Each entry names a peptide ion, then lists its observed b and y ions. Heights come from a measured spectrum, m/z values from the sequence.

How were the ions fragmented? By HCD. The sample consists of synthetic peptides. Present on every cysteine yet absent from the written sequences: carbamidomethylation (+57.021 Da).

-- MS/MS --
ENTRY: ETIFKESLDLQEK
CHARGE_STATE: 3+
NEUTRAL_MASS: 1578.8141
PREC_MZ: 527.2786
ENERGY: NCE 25
|| mz || Int. || annotation ||
|| 147.113 || 6 || y1 ||
|| 231.098 || 7 || b2 ||
|| 259.153 || 4 || y4++ ||
|| 276.155 || 7 || y2 ||
|| 316.666 || 6 || y5++ ||
|| 373.208 || 7 || y6++ ||
|| 404.214 || 12 || y3 ||
|| 416.724 || 2 || y7++ ||
|| 517.298 || 33 || y4 ||
|| 545.293 || 42 || y9++ ||
|| 618.827 || 81 || y10++ ||
|| 632.325 || 100 || y5 ||
|| 675.369 || 35 || y11++ ||
|| 725.893 || 8 || y12++ ||
|| 745.409 || 15 || y6 ||
|| 832.441 || 10 || y7 ||
|| 835.420 || 6 || b7 ||
|| 961.484 || 12 || y8 ||
|| 1089.579 || 2 || y9 ||

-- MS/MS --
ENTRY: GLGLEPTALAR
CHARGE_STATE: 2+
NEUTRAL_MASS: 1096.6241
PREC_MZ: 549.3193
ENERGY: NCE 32
|| mz || Int. || annotation ||
|| 171.113 || 19 || b2 ||
|| 175.119 || 4 || y1 ||
|| 228.134 || 21 || b3 ||
|| 246.156 || 3 || y2 ||
|| 314.692 || 11 || y6++ ||
|| 341.218 || 4 || b4 ||
|| 359.240 || 3 || y3 ||
|| 430.277 || 3 || y4 ||
|| 435.756 || 1 || y8++ ||
|| 470.261 || 2 || b5 ||
|| 531.325 || 4 || y5 ||
|| 628.378 || 100 || y6 ||
|| 739.398 || 5 || b8 ||
|| 757.420 || 38 || y7 ||
|| 870.504 || 4 || y8 ||
|| 927.526 || 24 || y9 ||

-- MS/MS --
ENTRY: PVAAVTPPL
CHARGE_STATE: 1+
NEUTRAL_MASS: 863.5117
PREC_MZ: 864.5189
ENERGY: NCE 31
|| mz || Int. || annotation ||
|| 197.128 || 11 || b2 ||
|| 229.155 || 24 || y2 ||
|| 268.166 || 21 || b3 ||
|| 326.207 || 100 || y3 ||
|| 339.203 || 40 || b4 ||
|| 427.255 || 12 || y4 ||
|| 438.271 || 20 || b5 ||
|| 539.319 || 19 || b6 ||
|| 636.372 || 6 || b7 ||

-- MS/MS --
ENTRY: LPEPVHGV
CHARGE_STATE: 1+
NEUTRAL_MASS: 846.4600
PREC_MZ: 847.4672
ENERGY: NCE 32
|| mz || Int. || annotation ||
|| 211.144 || 6 || b2 ||
|| 312.167 || 100 || y3 ||
|| 340.187 || 12 || b3 ||
|| 411.235 || 6 || y4 ||
|| 437.239 || 6 || b4 ||
|| 508.288 || 77 || y5 ||
|| 536.308 || 16 || b5 ||
|| 637.330 || 6 || y6 ||
|| 673.367 || 27 || b6 ||
|| 730.388 || 9 || b7 ||
|| 734.383 || 19 || y7 ||

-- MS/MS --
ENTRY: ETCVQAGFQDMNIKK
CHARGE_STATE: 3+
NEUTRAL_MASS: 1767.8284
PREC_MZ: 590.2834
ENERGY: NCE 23
|| mz || Int. || annotation ||
|| 147.113 || 3 || y1 ||
|| 231.098 || 6 || b2 ||
|| 275.208 || 2 || y2 ||
|| 317.191 || 2 || y5++ ||
|| 374.705 || 2 || y6++ ||
|| 391.128 || 2 || b3 ||
|| 438.734 || 2 || y7++ ||
|| 502.335 || 1 || y4 ||
|| 512.268 || 4 || y8++ ||
|| 540.779 || 29 || y9++ ||
|| 576.298 || 61 || y10++ ||
|| 633.375 || 2 || y5 ||
|| 640.327 || 100 || y11++ ||
|| 689.861 || 56 || y12++ ||
|| 748.402 || 5 || y6 ||
|| 769.876 || 45 || y13++ ||
|| 820.400 || 4 || y14++ ||
|| 876.461 || 4 || y7 ||
|| 1080.551 || 3 || y9 ||
|| 1151.588 || 2 || y10 ||

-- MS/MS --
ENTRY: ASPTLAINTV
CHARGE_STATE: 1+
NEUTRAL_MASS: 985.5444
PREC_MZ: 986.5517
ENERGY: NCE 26
|| mz || Int. || annotation ||
|| 219.134 || 1 || y2 ||
|| 333.177 || 4 || y3 ||
|| 357.177 || 6 || b4 ||
|| 446.261 || 4 || y4 ||
|| 470.261 || 25 || b5 ||
|| 517.298 || 6 || y5 ||
|| 541.298 || 100 || b6 ||
|| 630.382 || 6 || y6 ||
|| 654.382 || 62 || b7 ||
|| 768.425 || 13 || b8 ||
|| 828.483 || 31 || y8 ||
|| 869.473 || 19 || b9 ||

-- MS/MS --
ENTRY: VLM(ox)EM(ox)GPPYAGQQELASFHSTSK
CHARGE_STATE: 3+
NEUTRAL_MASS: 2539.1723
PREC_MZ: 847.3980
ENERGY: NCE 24
|| mz || Int. || annotation ||
|| 147.113 || 3 || y1 ||
|| 213.160 || 13 || b2 ||
|| 234.145 || 3 || y2 ||
|| 335.193 || 2 || y3 ||
|| 360.195 || 21 || b3 ||
|| 422.225 || 10 || y4 ||
|| 432.714 || 3 || y8++ ||
|| 489.238 || 13 || b4 ||
|| 553.777 || 3 || y10++ ||
|| 559.283 || 10 || y5 ||
|| 617.807 || 6 || y11++ ||
|| 636.273 || 22 || b5 ||
|| 681.836 || 4 || y12++ ||
|| 693.295 || 20 || b6 ||
|| 706.352 || 8 || y6 ||
|| 710.347 || 17 || y13++ ||
|| 745.865 || 17 || y14++ ||
|| 790.347 || 4 || b7 ||
|| 793.384 || 31 || y7 ||
|| 827.397 || 4 || y15++ ||
|| 864.421 || 28 || y8 ||
|| 875.923 || 11 || y16++ ||
|| 924.450 || 90 || y17++ ||
|| 952.961 || 100 || y18++ ||
|| 977.505 || 20 || y9 ||
|| 1026.478 || 39 || y19++ ||
|| 1050.464 || 12 || b9 ||
|| 1059.985 || 2 || b19++ ||
|| 1091.000 || 54 || y20++ ||
|| 1103.501 || 2 || b20++ ||
|| 1106.548 || 19 || y10 ||
|| 1121.501 || 9 || b10 ||
|| 1154.025 || 2 || b21++ ||
|| 1164.517 || 22 || y21++ ||
|| 1178.522 || 4 || b11 ||
|| 1234.606 || 10 || y11 ||
|| 1306.581 || 5 || b12 ||
|| 1419.686 || 7 || y13 ||
|| 1490.723 || 4 || y14 ||

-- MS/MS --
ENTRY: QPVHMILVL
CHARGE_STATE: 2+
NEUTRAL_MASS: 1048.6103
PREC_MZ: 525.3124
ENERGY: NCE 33
|| mz || Int. || annotation ||
|| 132.102 || 100 || y1 ||
|| 231.170 || 75 || y2 ||
|| 297.147 || 8 || b5++ ||
|| 325.187 || 2 || b3 ||
|| 353.689 || 18 || b6++ ||
|| 410.231 || 10 || b7++ ||
|| 462.246 || 8 || b4 ||
|| 593.286 || 25 || b5 ||
|| 706.370 || 45 || b6 ||
|| 819.455 || 58 || b7 ||
|| 918.523 || 15 || b8 ||

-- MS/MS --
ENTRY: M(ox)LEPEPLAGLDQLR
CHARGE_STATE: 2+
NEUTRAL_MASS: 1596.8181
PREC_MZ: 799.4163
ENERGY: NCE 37
|| mz || Int. || annotation ||
|| 175.119 || 12 || y1 ||
|| 261.127 || 75 || b2 ||
|| 288.203 || 4 || y2 ||
|| 390.169 || 63 || b3 ||
|| 416.262 || 40 || y3 ||
|| 491.788 || 9 || y9++ ||
|| 531.289 || 7 || y4 ||
|| 644.373 || 3 || y5 ||
|| 701.394 || 25 || y6 ||
|| 772.431 || 30 || y7 ||
|| 885.515 || 9 || y8 ||
|| 982.568 || 78 || y9 ||
|| 1111.611 || 4 || y10 ||
|| 1208.663 || 100 || y11 ||
|| 1337.706 || 7 || y12 ||

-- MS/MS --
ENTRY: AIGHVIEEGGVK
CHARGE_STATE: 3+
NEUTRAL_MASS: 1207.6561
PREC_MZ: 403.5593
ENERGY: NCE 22
|| mz || Int. || annotation ||
|| 147.113 || 3 || y1 ||
|| 185.128 || 9 || b2 ||
|| 360.224 || 7 || y4 ||
|| 360.706 || 2 || b7++ ||
|| 379.209 || 1 || b4 ||
|| 478.277 || 3 || b5 ||
|| 484.264 || 5 || y9++ ||
|| 489.267 || 6 || y5 ||
|| 512.775 || 100 || y10++ ||
|| 569.317 || 23 || y11++ ||
|| 591.361 || 2 || b6 ||
|| 618.309 || 7 || y6 ||
|| 720.404 || 1 || b7 ||
|| 731.393 || 7 || y7 ||
|| 830.462 || 7 || y8 ||

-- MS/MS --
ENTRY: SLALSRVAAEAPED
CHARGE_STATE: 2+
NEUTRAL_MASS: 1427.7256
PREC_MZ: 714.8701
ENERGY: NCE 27
|| mz || Int. || annotation ||
|| 201.123 || 5 || b2 ||
|| 263.087 || 3 || y2 ||
|| 272.160 || 5 || b3 ||
|| 360.140 || 100 || y3 ||
|| 431.177 || 22 || y4 ||
|| 499.785 || 4 || b10++ ||
|| 535.304 || 3 || b11++ ||
|| 560.220 || 1 || y5 ||
|| 583.830 || 2 || b12++ ||
|| 628.378 || 2 || b6 ||
|| 631.257 || 2 || y6 ||
|| 727.446 || 3 || b7 ||
|| 798.483 || 12 || b8 ||
|| 869.520 || 9 || b9 ||
|| 998.563 || 28 || b10 ||
|| 1044.496 || 4 || y10 ||
|| 1069.600 || 65 || b11 ||
|| 1157.580 || 2 || y11 ||
|| 1228.617 || 3 || y12 ||

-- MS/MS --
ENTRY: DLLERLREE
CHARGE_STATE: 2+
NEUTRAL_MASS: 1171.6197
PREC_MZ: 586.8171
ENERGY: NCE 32
|| mz || Int. || annotation ||
|| 148.060 || 4 || y1 ||
|| 229.118 || 17 || b2 ||
|| 342.202 || 4 || b3 ||
|| 351.698 || 16 || y5++ ||
|| 433.204 || 4 || y3 ||
|| 448.769 || 7 || b7++ ||
|| 472.762 || 4 || y7++ ||
|| 513.291 || 8 || b8++ ||
|| 529.304 || 100 || y8++ ||
|| 546.288 || 7 || y4 ||
|| 627.346 || 4 || b5 ||
|| 740.430 || 3 || b6 ||
|| 944.516 || 2 || y7 ||

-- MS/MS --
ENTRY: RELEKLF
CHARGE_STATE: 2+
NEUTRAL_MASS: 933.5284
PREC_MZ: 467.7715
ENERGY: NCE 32
|| mz || Int. || annotation ||
|| 166.086 || 19 || y1 ||
|| 279.170 || 14 || y2 ||
|| 286.151 || 3 || b2 ||
|| 328.690 || 3 || b5++ ||
|| 385.232 || 55 || b6++ ||
|| 399.235 || 12 || b3 ||
|| 407.265 || 2 || y3 ||
|| 528.278 || 52 || b4 ||
|| 656.373 || 100 || b5 ||
|| 769.457 || 10 || b6 ||